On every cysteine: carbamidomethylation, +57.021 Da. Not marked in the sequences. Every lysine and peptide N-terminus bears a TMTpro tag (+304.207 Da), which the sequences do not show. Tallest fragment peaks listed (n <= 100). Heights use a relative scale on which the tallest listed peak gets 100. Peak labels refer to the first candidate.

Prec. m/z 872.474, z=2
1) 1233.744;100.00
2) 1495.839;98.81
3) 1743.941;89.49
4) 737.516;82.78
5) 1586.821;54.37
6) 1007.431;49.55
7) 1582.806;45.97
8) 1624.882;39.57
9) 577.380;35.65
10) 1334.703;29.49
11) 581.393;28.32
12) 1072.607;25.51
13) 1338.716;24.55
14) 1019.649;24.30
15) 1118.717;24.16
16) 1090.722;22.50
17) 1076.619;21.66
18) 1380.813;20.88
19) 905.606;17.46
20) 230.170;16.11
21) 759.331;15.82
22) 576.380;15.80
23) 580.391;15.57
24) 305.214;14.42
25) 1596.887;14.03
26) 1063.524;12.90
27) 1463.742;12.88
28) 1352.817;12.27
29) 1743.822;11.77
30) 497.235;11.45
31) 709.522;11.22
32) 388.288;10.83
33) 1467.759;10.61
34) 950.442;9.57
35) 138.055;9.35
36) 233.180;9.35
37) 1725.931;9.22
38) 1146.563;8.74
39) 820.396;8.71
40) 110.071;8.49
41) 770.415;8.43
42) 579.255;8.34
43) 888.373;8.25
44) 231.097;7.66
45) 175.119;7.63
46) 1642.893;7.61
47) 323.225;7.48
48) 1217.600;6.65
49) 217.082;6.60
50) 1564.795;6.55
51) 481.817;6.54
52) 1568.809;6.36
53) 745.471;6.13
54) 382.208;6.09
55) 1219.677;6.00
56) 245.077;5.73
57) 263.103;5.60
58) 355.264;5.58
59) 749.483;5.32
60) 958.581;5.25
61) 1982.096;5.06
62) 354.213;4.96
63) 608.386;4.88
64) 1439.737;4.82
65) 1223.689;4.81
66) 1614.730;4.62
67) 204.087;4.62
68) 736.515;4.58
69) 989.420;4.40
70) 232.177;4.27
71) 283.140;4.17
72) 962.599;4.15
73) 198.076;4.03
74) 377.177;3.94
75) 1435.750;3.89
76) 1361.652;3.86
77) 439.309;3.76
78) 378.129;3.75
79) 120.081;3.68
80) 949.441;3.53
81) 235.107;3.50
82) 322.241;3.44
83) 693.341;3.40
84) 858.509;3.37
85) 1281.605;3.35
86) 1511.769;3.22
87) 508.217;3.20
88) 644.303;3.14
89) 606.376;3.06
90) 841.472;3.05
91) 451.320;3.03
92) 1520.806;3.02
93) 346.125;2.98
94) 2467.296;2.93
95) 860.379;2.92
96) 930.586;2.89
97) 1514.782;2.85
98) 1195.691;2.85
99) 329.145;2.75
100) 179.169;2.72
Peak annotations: y10 (1007.431), b1 (737.516), b3 (905.606), b5 (1019.649), b6 (1118.717), b7 (1233.744), b8 (1380.813), b9 (1495.839), b10 (1624.882), y2-H2O (231.097), y3-H2O (346.125), y10-H2O (989.420), a1 (709.522), a6 (1090.722), a8 (1352.817), a10 (1596.887), precursor (1743.941), internal PAGG (283.140), internal GGVD (329.145), internal DFD (378.129), internal PAGGV (382.208), internal PAGGVD (497.235), immonium F (120.081), tag ion (305.214)
Hits: {"KPAGGVDFDET": "99%"}
Modified residues: only the fixed ones
Calculated mass: 1742.9336 Da
Measured neutral mass: 1742.933 Da
Order taken from the database: P2-A3

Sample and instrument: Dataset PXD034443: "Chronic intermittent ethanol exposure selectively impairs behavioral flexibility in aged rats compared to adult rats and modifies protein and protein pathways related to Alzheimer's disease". This sample is of Rattus norvegicus origin. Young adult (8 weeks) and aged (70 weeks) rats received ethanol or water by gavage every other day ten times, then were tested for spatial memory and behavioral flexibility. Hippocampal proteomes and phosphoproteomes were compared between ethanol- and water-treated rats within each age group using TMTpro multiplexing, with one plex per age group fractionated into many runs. Cleavage enzyme: trypsin. The spectra were recorded on Q Exactive HF.